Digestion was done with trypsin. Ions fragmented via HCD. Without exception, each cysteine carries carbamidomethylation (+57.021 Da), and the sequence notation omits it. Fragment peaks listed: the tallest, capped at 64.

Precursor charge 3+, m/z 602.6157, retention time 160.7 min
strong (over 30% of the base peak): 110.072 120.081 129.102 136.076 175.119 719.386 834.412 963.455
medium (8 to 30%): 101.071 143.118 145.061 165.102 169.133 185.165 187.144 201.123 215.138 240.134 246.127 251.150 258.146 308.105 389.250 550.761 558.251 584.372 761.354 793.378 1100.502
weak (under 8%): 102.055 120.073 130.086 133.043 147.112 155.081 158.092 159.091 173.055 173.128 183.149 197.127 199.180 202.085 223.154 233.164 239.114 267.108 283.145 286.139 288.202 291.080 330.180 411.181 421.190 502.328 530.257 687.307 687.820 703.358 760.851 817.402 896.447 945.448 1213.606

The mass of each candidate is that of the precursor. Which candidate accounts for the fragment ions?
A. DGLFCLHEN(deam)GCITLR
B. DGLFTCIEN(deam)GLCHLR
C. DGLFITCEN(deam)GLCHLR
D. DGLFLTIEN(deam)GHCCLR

Candidate A. Matched b and y fragment ions: 11 for A, 7 for B, 7 for C and 7 for D.

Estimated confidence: very strong
Interpreted peaks:
120.081 → F immonium
110.072 → H immonium
834.412 → y7
963.455 → y8
719.386 → y6
175.119 → y1
550.761 → y9^2
251.150 → internal-LH
308.105 → internal-FC
187.144 → internal-IT-28
215.138 → internal-IT
389.250 → y3
558.251 → internal-FCLH
145.061 → a2
258.146 → a3
761.354 → y12^2 M+1
267.108 → internal-HE
173.055 → b2
158.092 → y1-17
102.055 → E immonium
197.127 → internal-IT-18
760.851 → y12^2
133.043 → C(cam) immonium
411.181 → internal-CLH
945.448 → y8-18
1213.606 → y10
288.202 → y2
286.139 → b3
223.154 → internal-LH-28
239.114 → internal-HE-28
421.190 → internal-LFC